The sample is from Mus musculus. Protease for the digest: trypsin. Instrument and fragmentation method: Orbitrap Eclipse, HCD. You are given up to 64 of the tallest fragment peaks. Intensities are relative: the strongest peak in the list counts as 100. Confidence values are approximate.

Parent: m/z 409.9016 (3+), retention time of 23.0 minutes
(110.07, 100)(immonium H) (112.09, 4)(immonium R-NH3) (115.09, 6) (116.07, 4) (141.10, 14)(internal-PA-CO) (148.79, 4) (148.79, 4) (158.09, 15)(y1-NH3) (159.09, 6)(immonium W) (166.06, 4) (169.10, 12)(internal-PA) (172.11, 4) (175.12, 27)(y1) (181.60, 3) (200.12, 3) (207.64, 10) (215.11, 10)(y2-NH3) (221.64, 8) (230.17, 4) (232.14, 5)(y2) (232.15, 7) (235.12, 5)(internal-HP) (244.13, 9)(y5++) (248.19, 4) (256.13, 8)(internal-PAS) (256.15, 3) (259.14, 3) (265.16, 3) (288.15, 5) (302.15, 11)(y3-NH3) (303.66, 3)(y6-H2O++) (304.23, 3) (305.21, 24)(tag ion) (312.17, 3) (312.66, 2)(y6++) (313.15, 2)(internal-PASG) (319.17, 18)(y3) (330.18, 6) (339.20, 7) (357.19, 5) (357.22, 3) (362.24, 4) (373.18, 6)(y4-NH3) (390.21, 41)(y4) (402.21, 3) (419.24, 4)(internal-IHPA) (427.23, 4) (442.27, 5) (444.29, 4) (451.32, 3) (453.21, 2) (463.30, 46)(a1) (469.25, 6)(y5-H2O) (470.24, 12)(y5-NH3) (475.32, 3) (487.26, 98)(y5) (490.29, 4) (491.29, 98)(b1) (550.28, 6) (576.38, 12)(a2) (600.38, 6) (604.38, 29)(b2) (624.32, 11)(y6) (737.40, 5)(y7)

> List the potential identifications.
(tmtpro)-WIHPASGR, probability 99%

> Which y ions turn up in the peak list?
y1, y2, y3, y4, y5, y6 and y7.

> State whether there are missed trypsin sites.
There are none.